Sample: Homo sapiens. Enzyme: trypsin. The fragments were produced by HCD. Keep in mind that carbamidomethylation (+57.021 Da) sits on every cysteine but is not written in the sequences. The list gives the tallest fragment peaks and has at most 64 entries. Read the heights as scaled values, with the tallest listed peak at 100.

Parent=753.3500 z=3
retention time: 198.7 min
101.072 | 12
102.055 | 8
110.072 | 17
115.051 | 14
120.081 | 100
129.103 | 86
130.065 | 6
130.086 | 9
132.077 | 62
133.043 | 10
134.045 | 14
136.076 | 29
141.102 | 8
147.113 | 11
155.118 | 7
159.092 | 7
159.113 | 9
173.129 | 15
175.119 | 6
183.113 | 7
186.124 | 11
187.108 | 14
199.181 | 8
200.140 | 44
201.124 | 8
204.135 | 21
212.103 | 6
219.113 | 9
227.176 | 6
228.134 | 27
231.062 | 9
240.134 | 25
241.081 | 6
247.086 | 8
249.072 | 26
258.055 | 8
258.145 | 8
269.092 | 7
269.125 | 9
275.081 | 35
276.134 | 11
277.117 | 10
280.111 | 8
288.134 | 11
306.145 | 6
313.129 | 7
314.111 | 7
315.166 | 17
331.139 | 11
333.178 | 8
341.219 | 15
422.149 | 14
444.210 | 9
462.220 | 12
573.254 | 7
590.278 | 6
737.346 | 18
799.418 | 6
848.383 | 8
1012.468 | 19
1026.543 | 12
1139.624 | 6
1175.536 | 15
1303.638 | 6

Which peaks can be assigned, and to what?
147.113 y1 +K | 204.135 y2 +G | 333.178 y3 +E | 462.220 y4 +E | 590.278 y5 +Q | 737.346 y6 +F | 1012.468 y8 +FQ | 1175.536 y9 +Y | 1303.638 y10 +K | 275.081 b2 +NC | 422.149 b3 +F | 129.103 y1-H2O | 130.086 y1-NH3 | 186.124 y2-H2O | 187.108 y2-NH3 | 315.166 y3-H2O | 444.210 y4-H2O | 573.254 y5-NH3 | 848.383 y7-NH3 | 258.055 b2-NH3 | 247.086 a2 | 240.134 int(ASV-H2O) | 258.145 int(ASV) | 288.134 int(FAS-H2O) | 306.145 int(FAS) | 101.072 immonium Q | 102.055 immonium E | 120.081 immonium F | 133.043 immonium C(cam) | 136.076 immonium Y

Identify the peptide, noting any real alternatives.
NCFASVFEKYFQFQEEGK (90%)

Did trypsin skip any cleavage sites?
Total missed: 1 (after K9).

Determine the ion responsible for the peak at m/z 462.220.
m/z 462.220 corresponds to y4, i.e. the last 4 residues (EEGK), charge 1+.